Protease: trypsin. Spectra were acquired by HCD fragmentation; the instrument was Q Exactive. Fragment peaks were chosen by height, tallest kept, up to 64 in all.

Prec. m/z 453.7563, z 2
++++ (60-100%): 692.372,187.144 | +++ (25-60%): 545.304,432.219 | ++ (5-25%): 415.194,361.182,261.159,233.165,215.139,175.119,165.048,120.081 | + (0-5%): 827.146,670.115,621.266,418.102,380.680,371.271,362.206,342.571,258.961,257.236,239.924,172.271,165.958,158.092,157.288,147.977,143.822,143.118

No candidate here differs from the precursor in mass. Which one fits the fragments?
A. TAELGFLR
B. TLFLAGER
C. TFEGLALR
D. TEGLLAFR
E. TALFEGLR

Best fit: B

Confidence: 0.99
Peak labels:
F immonium	120.081
y1-NH3	158.092
y1	175.119
a2	187.144
b2	215.139
LF-CO internal	233.165
LF internal	261.159
y3	361.182
b3	362.206
y4-NH3	415.194
y4	432.219
y5	545.304
y6	692.372